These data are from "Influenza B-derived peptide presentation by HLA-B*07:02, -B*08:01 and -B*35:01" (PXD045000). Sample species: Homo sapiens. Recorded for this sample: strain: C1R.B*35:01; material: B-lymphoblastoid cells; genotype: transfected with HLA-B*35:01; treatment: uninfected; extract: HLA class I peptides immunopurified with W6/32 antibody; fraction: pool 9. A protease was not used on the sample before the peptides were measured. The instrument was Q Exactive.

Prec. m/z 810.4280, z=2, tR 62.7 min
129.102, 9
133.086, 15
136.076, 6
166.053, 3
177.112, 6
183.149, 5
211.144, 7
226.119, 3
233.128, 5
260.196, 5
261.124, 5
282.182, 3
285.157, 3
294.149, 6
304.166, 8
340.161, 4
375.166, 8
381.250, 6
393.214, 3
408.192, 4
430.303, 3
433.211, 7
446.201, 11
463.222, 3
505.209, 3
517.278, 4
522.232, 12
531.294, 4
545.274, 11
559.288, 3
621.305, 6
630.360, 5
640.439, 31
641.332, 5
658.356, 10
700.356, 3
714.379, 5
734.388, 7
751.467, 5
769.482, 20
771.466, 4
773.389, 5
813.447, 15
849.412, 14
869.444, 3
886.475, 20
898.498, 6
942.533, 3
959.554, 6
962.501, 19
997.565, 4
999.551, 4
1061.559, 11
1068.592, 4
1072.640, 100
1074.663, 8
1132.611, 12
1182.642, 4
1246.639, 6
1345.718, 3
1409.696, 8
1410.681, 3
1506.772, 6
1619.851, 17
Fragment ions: 136.076 = Imm-Y, 166.053 = y1, 183.149 = a2, 211.144 = b2, 285.157 = int. NAV, 294.149 = y2, 375.166 = int. PYN, 408.192 = y3, 446.201 = int. PYNA, 505.209 = y4-NH3, 522.232 = y4, 531.294 = y9++, 545.274 = int. PYNAV, 559.288 = b5, 621.305 = y5, 630.360 = a6, 641.332 = b6-NH3, 658.356 = b6, 734.388 = y6, 849.412 = y7, 869.444 = b8-NH3, 886.475 = b8, 898.498 = y8-CH4SO, 962.501 = y8, 997.565 = y9-CH4SO, 999.551 = b9, 1061.559 = y9, 1132.611 = y10, 1182.642 = y11-CH4SO, 1246.639 = y11, 1345.718 = y12-CH4SO, 1409.696 = y12, 1506.772 = y13, 1619.851 = prec
Leading candidate: IPYNAVLDLVNNKM[Oxidation] (prob. 99%)
Modified residues: oxidation on M14
Bond coverage: 13 of 13
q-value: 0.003
Precursor neutral mass: 1618.841 Da